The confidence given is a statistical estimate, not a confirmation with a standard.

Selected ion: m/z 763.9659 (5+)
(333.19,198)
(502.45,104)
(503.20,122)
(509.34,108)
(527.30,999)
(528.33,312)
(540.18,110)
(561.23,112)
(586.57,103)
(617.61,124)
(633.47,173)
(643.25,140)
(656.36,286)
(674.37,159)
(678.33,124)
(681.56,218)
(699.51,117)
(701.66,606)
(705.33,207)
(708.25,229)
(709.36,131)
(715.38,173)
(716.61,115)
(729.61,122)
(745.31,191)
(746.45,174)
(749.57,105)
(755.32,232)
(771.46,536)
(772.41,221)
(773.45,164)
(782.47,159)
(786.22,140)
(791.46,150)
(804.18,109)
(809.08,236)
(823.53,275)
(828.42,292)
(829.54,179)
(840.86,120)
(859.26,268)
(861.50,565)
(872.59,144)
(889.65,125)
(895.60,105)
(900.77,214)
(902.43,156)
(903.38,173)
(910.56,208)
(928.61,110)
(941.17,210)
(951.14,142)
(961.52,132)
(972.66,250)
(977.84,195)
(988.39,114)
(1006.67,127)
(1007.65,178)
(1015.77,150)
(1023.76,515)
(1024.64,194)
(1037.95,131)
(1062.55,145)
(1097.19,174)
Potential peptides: {"TREGN[+0.9840]DLIHEMDEAEVLKDTALVFGQMDEPPGTR at M+1": 0.75, "TREGNDLIHEMDEAEVLKDTALVFGQ[+0.9840]MDEPPGTR at M+1": 0.15}
Protein: ATP synthase subunit beta (atpD, U1F213) | Residues: 203-236 | Protein's organism: Cutibacterium granulosum | Precursor neutral mass: 3814.793 Da (M+1 peak)
Ion assignments, taking the likeliest candidate:
- 333.19: y3
- 509.34: y5-18
- 527.30: y5
- 528.33: y5 iso1
- 656.36: y6
- 674.37: b6
- 771.46: y7
- 772.41: y7 iso1
- 861.50: b23^3
- 902.43: y8

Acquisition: Sample species: Cutibacterium granulosum DSM 20700. Proteolytic enzyme: trypsin. For these measurements the instrument was Orbitrap Fusion Lumos and fragmentation was done by CID. The fragment scans are low resolution (about ±0.5 m/z).